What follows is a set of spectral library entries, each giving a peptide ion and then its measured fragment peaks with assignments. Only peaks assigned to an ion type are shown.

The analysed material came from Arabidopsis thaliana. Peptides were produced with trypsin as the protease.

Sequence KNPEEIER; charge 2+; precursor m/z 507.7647
{158.092, 0.02} <y1-NH3>;{175.119, 0.23} <y1>;{226.118, 0.11} <b2-NH3>;{243.145, 0.07} <b2>;{356.146, 0.03} <PEE internal>;{386.694, 0.10} <y6^2>;{417.245, 0.03} <y3>;{499.255, 0.03} <p-NH3^2>;
{546.286, 0.06} <y4>;{675.333, 0.07} <y5>;{772.383, 1.00} <y6>;{869.402, 0.03} <y7-NH3>;{886.424, 0.30} <y7>
Probability: 99%

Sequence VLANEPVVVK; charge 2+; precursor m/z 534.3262
{147.113, 0.08} <y1>;{169.133, 0.02} <PV-CO internal>;{185.164, 0.57} <a2>;{197.128, 0.04} <PV internal>;{213.159, 0.27} <b2>;{244.092, 0.04} <NE internal>;{246.181, 0.03} <y2>;{296.196, 0.05} <PVV internal>;
{345.250, 0.05} <y3>;{395.262, 0.03} <PVVV internal>;{541.366, 0.34} <y5>;{784.458, 0.30} <y7>;{855.492, 1.00} <y8>;{968.574, 0.15} <y9>
Probability: 99%

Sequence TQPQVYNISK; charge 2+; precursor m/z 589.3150
{147.113, 0.11} <y1>;{173.128, 0.02} <IS-CO internal>;{198.124, 0.05} <QP-CO internal>;{201.122, 0.08} <IS internal>;{202.118, 0.03} <a2>;{212.104, 0.05} <b2-H2O>;{226.118, 0.21} <QP internal>;{230.113, 0.31} <b2>;
{234.145, 0.12} <y2>;{235.143, 0.05} <VY-CO internal>;{263.139, 0.04} <VY internal>;{278.113, 0.06} <YN internal>;{325.187, 0.12} <PQV internal>;{347.230, 0.02} <y3>;{377.180, 0.02} <VYN internal>;{461.270, 0.08} <y4>;
{466.249, 0.07} <y8-NH3^2>;{474.761, 0.47} <y8^2>;{488.253, 0.03} <PQVY internal>;{602.291, 0.09} <PQVYN internal>;{624.338, 0.18} <y5>;{706.387, 0.08} <y6-NH3>;{715.377, 0.13} <PQVYNI internal>;{723.401, 0.20} <y6>;
{834.426, 0.04} <y7-NH3>;{851.466, 0.11} <y7>;{948.515, 1.00} <y8>
Probability: 99%

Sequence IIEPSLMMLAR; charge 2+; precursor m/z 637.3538
{158.092, 0.02} <y1-NH3>;{173.128, 0.03} <SL-CO internal>;{175.119, 0.06} <y1>;{199.180, 0.47} <a2>;{201.124, 0.03} <SL internal>;{227.175, 0.26} <b2>;{243.134, 0.05} <IE internal>;{246.156, 0.03} <y2>;
{356.217, 0.06} <b3>;{359.239, 0.05} <y3>;{459.748, 0.14} <y8^2>;{490.277, 0.12} <y4>;{621.326, 0.14} <y5>;{734.406, 0.08} <y6>;{821.432, 0.17} <y7>;{918.489, 1.00} <y8>;
{1029.526, 0.03} <y9-H2O>;{1047.533, 0.45} <y9>;{1160.628, 0.05} <y10>
Probability: 99%

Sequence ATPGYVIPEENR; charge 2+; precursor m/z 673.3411
{145.097, 0.01} <a2>;{155.081, 0.12} <b2-H2O>;{173.092, 0.02} <b2>;{175.118, 0.04} <y1>;{235.143, 0.01} <YV-CO internal>;{263.139, 0.02} <YV internal>;{289.160, 0.06} <y2>;{318.144, 0.27} <PGY internal>;
{417.212, 0.38} <PGYV internal>;{530.299, 0.12} <PGYVI internal>;{571.288, 0.02} <b6-H2O>;{587.298, 0.27} <y10^2>;{644.299, 1.00} <y5>;{664.336, 0.02} <p-H2O^2>;{757.382, 0.45} <y6>;{856.450, 0.34} <y7>;
{1019.512, 0.18} <y8>;{1076.537, 0.24} <y9>;{1173.587, 0.12} <y10>
Probability: 99%